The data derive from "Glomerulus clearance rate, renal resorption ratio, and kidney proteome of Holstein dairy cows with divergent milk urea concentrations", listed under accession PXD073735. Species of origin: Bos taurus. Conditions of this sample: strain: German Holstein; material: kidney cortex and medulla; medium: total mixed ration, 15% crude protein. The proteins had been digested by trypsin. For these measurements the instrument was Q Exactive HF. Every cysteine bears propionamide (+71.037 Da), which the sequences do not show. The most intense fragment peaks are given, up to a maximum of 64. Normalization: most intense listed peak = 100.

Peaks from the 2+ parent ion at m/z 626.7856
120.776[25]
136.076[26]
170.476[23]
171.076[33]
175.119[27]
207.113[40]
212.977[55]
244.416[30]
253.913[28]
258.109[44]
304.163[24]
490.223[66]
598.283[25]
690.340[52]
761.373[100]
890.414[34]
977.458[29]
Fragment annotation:
y1 +R: 175.119
y2 +E: 304.163
y4 +GE: 490.223
y6 +SL: 690.340
y7 +A: 761.373
y8 +E: 890.414
y9 +S: 977.458
b3-H2O: 258.109
Matches:
1) SSTSEASLGEER (0.99)
Modifications: none | Monoisotopic mass: 1251.5579 Da | Intensity explained: 57% | Protein: WD repeat-containing protein 81 (WDR81, A0A3S5ZPK5) | Taxon: Bos taurus | Precursor neutral mass: 1251.557 Da | Stretches of unproven order: S1-T3, S7-L8, G9-E10